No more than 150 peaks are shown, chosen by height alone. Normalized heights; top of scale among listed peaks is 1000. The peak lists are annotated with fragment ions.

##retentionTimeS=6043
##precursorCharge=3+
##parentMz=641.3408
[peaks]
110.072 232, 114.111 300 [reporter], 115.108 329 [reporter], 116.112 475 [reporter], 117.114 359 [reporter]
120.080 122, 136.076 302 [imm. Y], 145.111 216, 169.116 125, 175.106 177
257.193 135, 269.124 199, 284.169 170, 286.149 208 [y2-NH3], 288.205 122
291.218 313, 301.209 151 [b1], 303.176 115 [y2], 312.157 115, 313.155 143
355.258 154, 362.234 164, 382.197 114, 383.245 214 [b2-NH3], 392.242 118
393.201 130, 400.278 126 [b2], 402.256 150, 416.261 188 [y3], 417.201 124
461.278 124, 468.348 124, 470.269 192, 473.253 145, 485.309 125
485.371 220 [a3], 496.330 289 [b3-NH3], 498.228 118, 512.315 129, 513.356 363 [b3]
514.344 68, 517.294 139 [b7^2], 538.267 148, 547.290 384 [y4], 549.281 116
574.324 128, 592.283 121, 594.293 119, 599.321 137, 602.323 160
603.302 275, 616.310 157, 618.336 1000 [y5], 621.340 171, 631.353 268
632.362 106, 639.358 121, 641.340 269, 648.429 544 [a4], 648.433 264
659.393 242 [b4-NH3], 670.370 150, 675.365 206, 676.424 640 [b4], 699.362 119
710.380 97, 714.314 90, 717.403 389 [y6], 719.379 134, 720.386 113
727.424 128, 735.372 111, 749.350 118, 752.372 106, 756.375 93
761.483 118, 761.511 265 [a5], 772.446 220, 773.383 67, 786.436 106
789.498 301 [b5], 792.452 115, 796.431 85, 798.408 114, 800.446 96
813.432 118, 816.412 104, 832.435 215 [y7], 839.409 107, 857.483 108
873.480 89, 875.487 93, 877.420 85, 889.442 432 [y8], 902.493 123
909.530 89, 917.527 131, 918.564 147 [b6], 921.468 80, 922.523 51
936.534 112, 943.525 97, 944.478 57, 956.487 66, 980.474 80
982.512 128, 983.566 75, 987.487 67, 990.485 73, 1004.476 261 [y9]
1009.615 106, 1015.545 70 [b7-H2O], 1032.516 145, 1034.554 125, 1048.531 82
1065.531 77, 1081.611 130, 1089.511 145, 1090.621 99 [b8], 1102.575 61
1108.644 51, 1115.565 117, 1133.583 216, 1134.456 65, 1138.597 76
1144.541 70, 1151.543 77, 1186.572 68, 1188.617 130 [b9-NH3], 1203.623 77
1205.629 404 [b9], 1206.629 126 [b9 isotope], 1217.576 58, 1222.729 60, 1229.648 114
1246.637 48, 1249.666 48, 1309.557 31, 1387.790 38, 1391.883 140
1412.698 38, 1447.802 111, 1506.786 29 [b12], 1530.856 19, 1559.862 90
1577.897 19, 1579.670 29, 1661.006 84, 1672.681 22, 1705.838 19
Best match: [+144.1021]-RVLYLEDGDVAMLQR, probability 99%
Molecular formula: C81[13C]3H140N23[15N]O25S; Calculated mass: 1921.0213 Da; Error: -10.8 ppm; From protein: Glutamine--fructose-6-phosphate aminotransferase [isomerizing] (glmS, B7JB81); Location: 204-218; Protein's organism: Acidithiobacillus ferrooxidans; Measured neutral mass: 1921.001 Da; Order not fixed by the main ion series: Q14-R15

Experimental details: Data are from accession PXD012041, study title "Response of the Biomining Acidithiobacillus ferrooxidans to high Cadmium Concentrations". Organism of origin: Acidithiobacillus ferrooxidans ATCC 53993. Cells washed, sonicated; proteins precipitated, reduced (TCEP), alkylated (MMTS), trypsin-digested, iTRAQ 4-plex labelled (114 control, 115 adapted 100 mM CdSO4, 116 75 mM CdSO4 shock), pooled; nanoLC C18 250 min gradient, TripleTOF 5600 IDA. Sample details: strain: ATCC 53993; material: cells; itraq mix: control (114), adapted to 100 mM CdSO4 (115), 60 min shock in 75 mM CdSO4 (116). Protein digestion was performed with trypsin. Instrument of acquisition: TripleTOF 5600.